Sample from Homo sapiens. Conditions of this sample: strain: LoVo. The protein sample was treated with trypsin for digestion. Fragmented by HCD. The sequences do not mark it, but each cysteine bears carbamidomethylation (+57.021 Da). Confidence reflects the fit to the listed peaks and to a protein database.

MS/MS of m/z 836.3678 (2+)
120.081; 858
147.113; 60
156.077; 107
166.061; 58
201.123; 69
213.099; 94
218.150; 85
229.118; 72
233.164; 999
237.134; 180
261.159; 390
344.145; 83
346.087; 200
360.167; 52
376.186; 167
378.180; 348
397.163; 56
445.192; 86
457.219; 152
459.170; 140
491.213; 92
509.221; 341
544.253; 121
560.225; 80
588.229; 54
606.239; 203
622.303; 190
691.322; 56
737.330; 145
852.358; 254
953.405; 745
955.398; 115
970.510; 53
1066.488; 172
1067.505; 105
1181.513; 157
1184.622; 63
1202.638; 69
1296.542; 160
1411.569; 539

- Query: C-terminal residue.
  K = lysine.

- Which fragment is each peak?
  y1 at 147.113 | y2 at 218.150 | y3 at 378.180 | y4 at 509.221 | y5 at 622.303 | y6 at 737.330 | y7 at 852.358 | y8 at 953.405 | y9 at 1066.488 | y10 at 1181.513 | y11 at 1296.542 | y12 at 1411.569 | b2 at 261.159 | b3 at 376.186 | b4 at 491.213 | b5 at 606.239 | y2-NH3 at 201.123 | y3-H2O at 360.167 | b5-H2O at 588.229 | a2 at 233.164 | internal LD at 229.118 | internal LDD at 344.145 | internal DDD at 346.087 | internal DDIT at 445.192 | internal LDDD at 459.170 | F immonium at 120.081

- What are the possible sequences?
    FLDDDITDDIMCAK (0.99)

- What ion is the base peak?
  The peak at m/z 233.164 is a2: the first 2 residues (FL), charge 1+, minus CO.